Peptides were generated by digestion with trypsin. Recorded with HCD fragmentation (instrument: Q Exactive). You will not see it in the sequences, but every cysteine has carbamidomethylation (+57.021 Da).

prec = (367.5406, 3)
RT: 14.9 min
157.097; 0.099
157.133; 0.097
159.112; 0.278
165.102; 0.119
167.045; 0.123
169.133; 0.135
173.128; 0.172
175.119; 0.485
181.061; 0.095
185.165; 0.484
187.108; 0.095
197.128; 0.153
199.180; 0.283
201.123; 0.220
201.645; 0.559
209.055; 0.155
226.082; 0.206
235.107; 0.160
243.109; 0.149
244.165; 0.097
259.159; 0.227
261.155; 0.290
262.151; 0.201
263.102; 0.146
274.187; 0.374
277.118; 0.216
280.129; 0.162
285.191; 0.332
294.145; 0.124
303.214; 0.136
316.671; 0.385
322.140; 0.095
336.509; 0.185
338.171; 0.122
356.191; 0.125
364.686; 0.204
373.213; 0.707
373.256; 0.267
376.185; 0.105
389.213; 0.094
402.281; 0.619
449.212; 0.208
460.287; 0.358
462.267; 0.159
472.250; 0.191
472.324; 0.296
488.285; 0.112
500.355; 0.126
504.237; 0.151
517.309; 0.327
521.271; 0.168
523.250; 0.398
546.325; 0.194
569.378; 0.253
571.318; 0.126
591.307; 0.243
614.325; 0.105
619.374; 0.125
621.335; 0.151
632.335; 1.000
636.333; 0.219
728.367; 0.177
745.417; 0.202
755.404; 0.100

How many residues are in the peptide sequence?
Its length is 9 residues.

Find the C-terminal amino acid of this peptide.
Lysine [K].

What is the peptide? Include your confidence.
{"NQLIDDVRK": 0.99}

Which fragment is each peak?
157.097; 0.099 unknown
157.133; 0.097 unknown
159.112; 0.278 unknown
165.102; 0.119 unknown
167.045; 0.123 unknown
169.133; 0.135 unknown
173.128; 0.172 unknown
175.119; 0.485 unknown
181.061; 0.095 unknown
185.165; 0.484 unknown
187.108; 0.095 unknown
197.128; 0.153 unknown
199.180; 0.283 unknown
201.123; 0.220 unknown
201.645; 0.559 y3++
209.055; 0.155 unknown
226.082; 0.206 b2-NH3
235.107; 0.160 unknown
243.109; 0.149 b2
244.165; 0.097 unknown
259.159; 0.227 y4++
261.155; 0.290 unknown
262.151; 0.201 unknown
263.102; 0.146 unknown
274.187; 0.374 unknown
277.118; 0.216 unknown
280.129; 0.162 unknown
285.191; 0.332 unknown
294.145; 0.124 unknown
303.214; 0.136 y2
316.671; 0.385 y5++
322.140; 0.095 unknown
336.509; 0.185 unknown
338.171; 0.122 unknown
356.191; 0.125 b3
364.686; 0.204 unknown
373.213; 0.707 y6++
373.256; 0.267 unknown
376.185; 0.105 unknown
389.213; 0.094 unknown
402.281; 0.619 y3
449.212; 0.208 unknown
460.287; 0.358 unknown
462.267; 0.159 unknown
472.250; 0.191 unknown
472.324; 0.296 unknown
488.285; 0.112 unknown
500.355; 0.126 unknown
504.237; 0.151 unknown
517.309; 0.327 y4
521.271; 0.168 unknown
523.250; 0.398 unknown
546.325; 0.194 unknown
569.378; 0.253 unknown
571.318; 0.126 unknown
591.307; 0.243 unknown
614.325; 0.105 y5-H2O
619.374; 0.125 unknown
621.335; 0.151 unknown
632.335; 1.000 y5
636.333; 0.219 unknown
728.367; 0.177 unknown
745.417; 0.202 y6
755.404; 0.100 unknown

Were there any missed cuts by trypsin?
1 found, after R8.

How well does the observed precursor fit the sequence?
That is an error of +1.3 ppm, since the calculated m/z is 367.5401.

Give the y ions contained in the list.
y2, y3, y4, y5 and y6.